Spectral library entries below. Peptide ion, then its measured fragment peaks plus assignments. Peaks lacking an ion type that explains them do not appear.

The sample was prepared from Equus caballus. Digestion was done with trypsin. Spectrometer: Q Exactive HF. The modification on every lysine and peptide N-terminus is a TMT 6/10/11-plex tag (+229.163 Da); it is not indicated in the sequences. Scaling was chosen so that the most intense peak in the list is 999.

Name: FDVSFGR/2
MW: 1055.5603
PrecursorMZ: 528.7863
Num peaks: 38
112.087 88 immonium R-NH3
120.081 518 immonium F
157.108 20 y1-H2O
158.092 241 y1-NH3
159.113 14 internal-VS-CO
175.119 397 y1
177.102 14 internal-FG-CO
187.108 29 internal-VS
205.097 29 internal-FG
207.113 57 internal-SF-CO
215.114 192 y2-NH3
230.170 999 cleaved tag
232.140 43 y2
235.108 23 internal-SF
284.123 18 internal-DVS-H2O
302.135 31 internal-DVS
349.243 70 a1
362.182 89 y3-NH3
377.238 73 b1
379.208 46 y3
449.215 36 y4-NH3
466.240 85 y4
492.265 488 b2
519.782 27 p-H2O++
547.298 25 y5-H2O
548.282 17 y5-NH3
563.339 39 a3
565.309 521 y5
591.333 199 b3
650.370 58 a4
660.355 97 b4-H2O
663.307 23 y6-NH3
678.365 340 b4
680.335 130 y6
797.439 61 a5
807.422 16 b5-H2O
825.433 53 b5
882.457 26 b6
Estimated confidence: 99%